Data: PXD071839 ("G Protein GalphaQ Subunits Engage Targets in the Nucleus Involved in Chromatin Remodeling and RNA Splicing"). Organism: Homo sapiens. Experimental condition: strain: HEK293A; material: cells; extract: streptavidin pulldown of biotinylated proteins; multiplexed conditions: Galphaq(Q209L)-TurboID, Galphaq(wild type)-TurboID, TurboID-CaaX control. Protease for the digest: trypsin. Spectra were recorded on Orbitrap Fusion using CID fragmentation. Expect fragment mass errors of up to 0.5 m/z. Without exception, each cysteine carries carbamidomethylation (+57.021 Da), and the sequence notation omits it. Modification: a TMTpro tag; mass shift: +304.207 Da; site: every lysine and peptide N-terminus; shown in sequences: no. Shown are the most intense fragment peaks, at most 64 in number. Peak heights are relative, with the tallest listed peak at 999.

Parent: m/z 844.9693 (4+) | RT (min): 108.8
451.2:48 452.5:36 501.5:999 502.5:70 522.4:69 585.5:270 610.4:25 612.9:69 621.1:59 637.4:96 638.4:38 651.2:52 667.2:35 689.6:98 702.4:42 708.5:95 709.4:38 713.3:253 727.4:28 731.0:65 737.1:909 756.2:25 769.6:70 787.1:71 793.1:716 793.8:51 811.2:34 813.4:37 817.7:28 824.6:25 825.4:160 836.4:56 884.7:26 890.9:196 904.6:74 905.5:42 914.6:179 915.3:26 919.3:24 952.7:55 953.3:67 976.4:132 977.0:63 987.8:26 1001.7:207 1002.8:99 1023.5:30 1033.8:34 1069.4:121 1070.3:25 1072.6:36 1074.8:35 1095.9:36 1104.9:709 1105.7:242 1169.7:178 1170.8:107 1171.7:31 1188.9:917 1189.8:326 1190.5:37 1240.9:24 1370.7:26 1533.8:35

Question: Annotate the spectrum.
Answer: 522.4 -> y2 +AK; 637.4 -> y3 +D; 708.5 -> y4 +A; 904.6 -> y6 +PV; 1001.7 -> y7 +P; 501.5 -> y7^2+; 1169.7 -> y9 +PA; 585.5 -> y9^2+; 1240.9 -> y10 +A; 987.8 -> y14^2+; 610.4 -> b8^2+; 702.4 -> b10^2+ +LA; 1033.8 -> b13^2+ +KDD; 689.6 -> b13^3+; 1069.4 -> b14^2+ +A; 713.3 -> b14^3+; 1104.9 -> b15^2+ +A; 737.1 -> b15^3+; 1188.9 -> b17^2+ +PA; 793.1 -> b17^3+; 825.4 -> b18^3+ +P; 890.9 -> b20^3+ +PV; 1370.7 -> b21^2+ +A; 914.6 -> b21^3+; 976.4 -> b12^2+ or b23^3+; 638.4 -> y3 13C; 709.4 -> y4 13C; 905.5 -> y6 13C; 1002.8 -> y7 13C; 1170.8 -> y9 13C

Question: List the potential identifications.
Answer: FIESAHTELAKDDAAPAPPVADAK - 0.99

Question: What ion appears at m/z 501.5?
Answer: The ion at m/z 501.5 is y7^2+, corresponding to the last 7 residues (PPVADAK), charge 2+.

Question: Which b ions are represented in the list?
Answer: b8, b10, b13, b14, b15, b17, b18, b20 and b21.

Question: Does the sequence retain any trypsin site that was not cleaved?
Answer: Missed sites: 1, after K11.